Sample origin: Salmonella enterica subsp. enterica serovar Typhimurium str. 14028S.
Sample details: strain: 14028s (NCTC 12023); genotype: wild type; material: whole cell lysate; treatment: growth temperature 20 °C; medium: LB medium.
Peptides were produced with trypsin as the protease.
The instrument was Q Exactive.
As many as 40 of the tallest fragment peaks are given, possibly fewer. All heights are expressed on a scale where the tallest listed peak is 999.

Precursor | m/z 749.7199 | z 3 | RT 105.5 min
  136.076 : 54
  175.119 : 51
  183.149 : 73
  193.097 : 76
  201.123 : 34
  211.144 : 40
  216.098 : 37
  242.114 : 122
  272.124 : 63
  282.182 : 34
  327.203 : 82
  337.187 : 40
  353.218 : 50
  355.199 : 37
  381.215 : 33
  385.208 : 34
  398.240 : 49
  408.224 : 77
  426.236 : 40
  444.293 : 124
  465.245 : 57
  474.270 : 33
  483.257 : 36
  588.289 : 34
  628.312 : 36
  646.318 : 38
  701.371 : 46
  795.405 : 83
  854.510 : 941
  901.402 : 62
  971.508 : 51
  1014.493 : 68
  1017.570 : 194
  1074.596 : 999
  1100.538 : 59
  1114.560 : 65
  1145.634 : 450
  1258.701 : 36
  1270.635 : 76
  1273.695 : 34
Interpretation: GYVTNVETIGIENGVIEFHR (prob. 0.90)
Modifications: none
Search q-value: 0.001
Neutral mass: 2246.138 Da
Assigned peaks:
  136.076 Imm-Y
  175.119 y1
  193.097 a2
  588.289 y4
  701.371 y5
  971.508 y8
  1100.538 y9
  1270.635 y11
Likely co-fragmented peptide: SGPLAGYPVVDLGVR (2+), giving b3 242.114, b4 355.199, b5 426.236, y4 444.293, b6 483.257, b7 646.318, y8 854.510, y9 1017.570, y10 1074.596, y11 1145.634